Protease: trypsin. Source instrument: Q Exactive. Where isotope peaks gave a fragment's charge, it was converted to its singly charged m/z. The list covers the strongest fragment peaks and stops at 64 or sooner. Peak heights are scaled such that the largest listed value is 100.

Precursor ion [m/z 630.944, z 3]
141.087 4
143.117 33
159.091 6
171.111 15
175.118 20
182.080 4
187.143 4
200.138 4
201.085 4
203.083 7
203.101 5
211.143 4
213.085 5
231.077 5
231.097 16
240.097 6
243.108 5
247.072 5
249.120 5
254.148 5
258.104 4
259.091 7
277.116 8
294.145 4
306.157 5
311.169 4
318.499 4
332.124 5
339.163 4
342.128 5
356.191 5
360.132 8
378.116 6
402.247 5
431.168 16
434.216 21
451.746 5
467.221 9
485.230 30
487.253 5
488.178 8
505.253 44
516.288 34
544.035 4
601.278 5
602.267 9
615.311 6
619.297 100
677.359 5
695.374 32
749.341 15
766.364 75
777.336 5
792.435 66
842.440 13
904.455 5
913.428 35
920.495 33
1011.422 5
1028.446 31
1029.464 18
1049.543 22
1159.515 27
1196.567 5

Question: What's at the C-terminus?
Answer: That is arginine (R).

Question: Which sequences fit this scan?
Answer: GITEEAMMDFFNAQMR
Estimated probability: 0.99

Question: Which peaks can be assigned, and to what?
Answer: y1 (175.12) | y2 (306.16) | y3 (434.22) | y4 (505.25) | y5 (619.30) | y6 (766.36) | y7 (913.43) | y8 (1028.45) | b2 (171.11) | b6 (601.28) | y5-17 (602.27) | y6-17 (749.34) | y8-17 (1011.42) | b3-18 (254.15) | a2 (143.12) | int(EA) (201.09) | int(AM) (203.08) | int(TE-28) (203.10) | int(TE-18) (213.09) | int(TE) (231.10) | int(MD) (247.07) | int(EE) (259.09) | int(EAM) (332.12)

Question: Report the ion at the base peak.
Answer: The signal at m/z 619.297 corresponds to y5, namely the last 5 residues (NAQMR), charge 1+.

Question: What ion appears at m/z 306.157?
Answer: What appears at m/z 306.157 is y2, namely the last 2 residues (MR), charge 1+.

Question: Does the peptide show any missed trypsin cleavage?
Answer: Missed sites: 0.

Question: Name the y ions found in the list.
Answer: y1, y2, y3, y4, y5, y6, y7 and y8.